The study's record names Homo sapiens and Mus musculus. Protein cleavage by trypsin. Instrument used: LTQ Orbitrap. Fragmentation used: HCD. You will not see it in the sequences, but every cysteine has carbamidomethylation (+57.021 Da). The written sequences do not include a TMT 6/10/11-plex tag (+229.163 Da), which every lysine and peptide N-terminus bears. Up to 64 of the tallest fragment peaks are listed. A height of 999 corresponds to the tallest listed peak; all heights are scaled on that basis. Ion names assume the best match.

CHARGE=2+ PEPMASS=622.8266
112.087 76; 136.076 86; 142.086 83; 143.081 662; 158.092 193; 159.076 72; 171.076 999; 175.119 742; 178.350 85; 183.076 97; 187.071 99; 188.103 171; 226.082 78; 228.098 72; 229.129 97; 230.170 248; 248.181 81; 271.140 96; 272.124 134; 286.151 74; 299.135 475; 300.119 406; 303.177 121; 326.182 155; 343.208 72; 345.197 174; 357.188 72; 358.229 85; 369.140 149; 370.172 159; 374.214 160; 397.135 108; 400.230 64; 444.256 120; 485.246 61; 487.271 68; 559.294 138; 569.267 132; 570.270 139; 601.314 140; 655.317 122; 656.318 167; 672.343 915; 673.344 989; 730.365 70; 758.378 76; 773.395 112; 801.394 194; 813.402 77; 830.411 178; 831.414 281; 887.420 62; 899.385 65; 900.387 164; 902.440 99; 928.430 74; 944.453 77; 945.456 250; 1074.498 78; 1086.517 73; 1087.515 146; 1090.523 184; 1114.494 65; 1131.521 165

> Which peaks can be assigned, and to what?
175.119: y1
343.208: y3
444.256: y4
758.378: y7
887.420: y8
358.229: b1
487.271: b2
601.314: b3
801.394: b5
902.440: b6
158.092: y1-NH3
229.129: y2-NH3
326.182: y3-NH3
773.395: a5
112.087: imm. R-NH3
230.170: whole tag

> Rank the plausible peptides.
QENAETPAR, probability 99%

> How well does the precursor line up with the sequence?
We calculate m/z 622.8253, so the error is +2.2 ppm.